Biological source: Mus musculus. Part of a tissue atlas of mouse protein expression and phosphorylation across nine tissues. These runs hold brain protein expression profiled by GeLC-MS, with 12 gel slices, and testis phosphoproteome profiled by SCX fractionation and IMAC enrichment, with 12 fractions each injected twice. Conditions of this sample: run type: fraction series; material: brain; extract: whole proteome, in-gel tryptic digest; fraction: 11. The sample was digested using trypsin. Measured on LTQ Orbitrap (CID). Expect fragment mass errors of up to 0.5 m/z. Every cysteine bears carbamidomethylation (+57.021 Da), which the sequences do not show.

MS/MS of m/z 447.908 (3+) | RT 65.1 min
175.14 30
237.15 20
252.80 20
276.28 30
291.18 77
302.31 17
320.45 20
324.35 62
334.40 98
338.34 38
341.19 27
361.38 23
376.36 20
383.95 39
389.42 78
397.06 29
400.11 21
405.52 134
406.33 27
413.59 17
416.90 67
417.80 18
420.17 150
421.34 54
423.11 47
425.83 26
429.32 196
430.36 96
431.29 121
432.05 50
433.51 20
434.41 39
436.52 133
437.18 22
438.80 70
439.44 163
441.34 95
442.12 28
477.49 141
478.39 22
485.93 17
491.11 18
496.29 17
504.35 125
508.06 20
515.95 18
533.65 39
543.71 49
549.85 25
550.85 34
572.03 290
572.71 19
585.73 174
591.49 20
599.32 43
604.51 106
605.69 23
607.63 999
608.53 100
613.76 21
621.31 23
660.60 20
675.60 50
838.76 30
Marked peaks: no ion series assigned
Candidate peptides: unidentified